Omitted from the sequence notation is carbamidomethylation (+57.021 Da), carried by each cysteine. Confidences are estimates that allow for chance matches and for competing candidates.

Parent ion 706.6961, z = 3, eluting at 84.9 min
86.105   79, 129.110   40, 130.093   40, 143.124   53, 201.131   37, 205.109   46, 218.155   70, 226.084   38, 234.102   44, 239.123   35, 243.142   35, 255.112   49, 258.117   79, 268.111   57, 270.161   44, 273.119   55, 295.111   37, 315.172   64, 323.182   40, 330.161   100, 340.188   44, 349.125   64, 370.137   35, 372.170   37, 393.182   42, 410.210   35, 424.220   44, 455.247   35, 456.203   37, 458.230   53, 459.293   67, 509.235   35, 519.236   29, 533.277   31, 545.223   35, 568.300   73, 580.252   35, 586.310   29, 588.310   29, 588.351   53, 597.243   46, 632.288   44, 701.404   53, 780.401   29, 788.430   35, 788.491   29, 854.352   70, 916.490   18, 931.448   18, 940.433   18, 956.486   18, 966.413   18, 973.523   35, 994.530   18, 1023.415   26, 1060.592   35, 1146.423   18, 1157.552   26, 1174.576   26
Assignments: SLE internal (330.161), b6-CH4SO (568.300), y2 (218.155), y4 (459.293), SGQ internal (273.119), y5 (588.351), y6 (701.404), b6 (632.288), y2-NH3 (201.131), y7 (788.430), y9 (973.523), y10 (1060.592), b5 (519.236), y11-NH3 (1157.552), y11 (1174.576), y9-NH3 (956.486), b10-CH4SO (994.530), y8 (916.490)
Possible sequences:
1) GLM(ox)NSILAQNSGQSLEQIAK	almost certain, 99%
Modified residues: oxidation on M3
Mass error: -5.8 ppm
Share of listed intensity explained: 32%
Bonds covered: 11 of 19
Protein: ATP-dependent Clp protease proteolytic subunit (clpP, P56156)
Location: 149-168
Observed mass: 2117.066 Da
Order not fixed by the main ion series: G1-S5, L7-Q9, Q17-I18, A19-K20

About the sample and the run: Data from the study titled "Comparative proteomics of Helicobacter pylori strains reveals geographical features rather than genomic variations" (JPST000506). Sample details: organism: Helicobacter pylori. enzyme=trypsin.